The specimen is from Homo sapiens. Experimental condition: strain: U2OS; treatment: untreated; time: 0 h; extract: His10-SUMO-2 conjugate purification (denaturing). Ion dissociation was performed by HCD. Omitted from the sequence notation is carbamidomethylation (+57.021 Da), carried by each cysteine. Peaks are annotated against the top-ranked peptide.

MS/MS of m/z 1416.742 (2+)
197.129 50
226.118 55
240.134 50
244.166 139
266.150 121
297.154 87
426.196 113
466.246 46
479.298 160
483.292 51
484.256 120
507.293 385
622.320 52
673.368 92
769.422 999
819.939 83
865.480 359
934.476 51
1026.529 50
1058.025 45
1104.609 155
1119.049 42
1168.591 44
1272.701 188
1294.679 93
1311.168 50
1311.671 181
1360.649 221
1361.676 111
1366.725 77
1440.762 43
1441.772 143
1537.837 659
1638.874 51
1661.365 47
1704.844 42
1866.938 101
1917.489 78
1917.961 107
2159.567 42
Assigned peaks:
y2 +PK	244.17
y5 +PAA	483.29
y9	865.48
y12 +PAA	1104.61
y14 +PA	1272.70
y16 +PA	1440.76
y17 +P	1537.84
y17^2+	769.42
y18 +T	1638.87
y18^2+	819.94
internal PV	197.13
internal PQ	226.12
internal APA	240.13
internal PPA	266.15
internal PQA	297.15
internal PQAE	426.20
internal PVWT	484.26
internal PQAEPV	622.32
Interpretation: [Acetyl]-ASVSPQAEPVWTPPAPAPAAPPSTPAAPK
Posterior probability: 90%
Runners-up: none
Mods: acetylation on the N-terminus | Intensity explained: 60% | Protein: Reticulon-4 (RTN4, Q9NQC3) | Location: 149-177 | Taxon: Homo sapiens | Observed mass: 2831.469 Da | Residues the ladder does not order: A1-W11, P14-A15, P16-A17, P18-A20, P21-T24, P25-A27, P28-K29